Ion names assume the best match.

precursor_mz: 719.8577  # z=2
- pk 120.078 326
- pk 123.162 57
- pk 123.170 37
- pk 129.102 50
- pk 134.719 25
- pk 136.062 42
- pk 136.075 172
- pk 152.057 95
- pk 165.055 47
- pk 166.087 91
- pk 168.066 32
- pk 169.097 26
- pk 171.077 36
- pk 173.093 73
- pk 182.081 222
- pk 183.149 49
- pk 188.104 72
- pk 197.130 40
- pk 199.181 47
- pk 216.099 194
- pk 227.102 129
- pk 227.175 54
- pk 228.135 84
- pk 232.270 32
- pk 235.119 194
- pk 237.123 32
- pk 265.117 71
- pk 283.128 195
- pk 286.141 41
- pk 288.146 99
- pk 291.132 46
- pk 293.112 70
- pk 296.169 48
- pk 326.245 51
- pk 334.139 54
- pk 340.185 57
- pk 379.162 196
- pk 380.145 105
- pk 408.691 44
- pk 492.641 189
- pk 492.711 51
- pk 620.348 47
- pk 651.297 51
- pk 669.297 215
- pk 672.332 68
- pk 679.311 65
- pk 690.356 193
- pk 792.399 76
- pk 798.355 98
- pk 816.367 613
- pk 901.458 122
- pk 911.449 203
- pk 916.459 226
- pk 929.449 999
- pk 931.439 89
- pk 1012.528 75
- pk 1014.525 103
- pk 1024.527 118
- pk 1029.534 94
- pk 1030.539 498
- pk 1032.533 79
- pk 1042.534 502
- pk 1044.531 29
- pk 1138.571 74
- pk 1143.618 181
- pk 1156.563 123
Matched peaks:
120.078  immonium F
136.075  immonium Y
169.097  int(PA)
182.081  y1
188.104  int(NT-CO)
199.181  int(LI-CO)
216.099  int(NT)
227.175  int(LI)
228.135  int(IN)
235.119  b2
265.117  y2-H2O
283.128  y2
288.146  b3-H2O
379.162  y3-H2O
380.145  y3-NH3
408.691  b7^2+
669.297  b6
679.311  int(PAFSEF)
798.355  b7-H2O
816.367  b7
901.458  a8
911.449  b8-H2O
929.449  b8
1024.527  b9-H2O
1042.534  b9
1138.571  b10-H2O
Shortlist:
- HPAFSEFLINTY - secure
Chemical formula: C69H95N15O19 | Calculated mass: 1437.6929 Da | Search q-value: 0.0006 | Organism: Homo sapiens | Neutral mass: 1437.701 Da | Order not fixed by the main ion series: H1-P2, A3-E6

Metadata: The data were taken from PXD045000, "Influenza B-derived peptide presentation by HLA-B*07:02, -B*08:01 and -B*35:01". The sample derives from Homo sapiens. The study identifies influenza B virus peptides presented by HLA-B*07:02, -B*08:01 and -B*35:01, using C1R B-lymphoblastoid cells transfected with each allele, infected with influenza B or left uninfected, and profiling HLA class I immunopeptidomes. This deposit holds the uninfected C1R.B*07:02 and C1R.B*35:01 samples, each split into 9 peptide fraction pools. Experimental condition: strain: C1R.B*35:01; material: B-lymphoblastoid cells; genotype: transfected with HLA-B*35:01; treatment: uninfected; extract: HLA class I peptides immunopurified with W6/32 antibody; fraction: pool 5. Note that the peptides were measured with no protease digestion. Recorded on Q Exactive.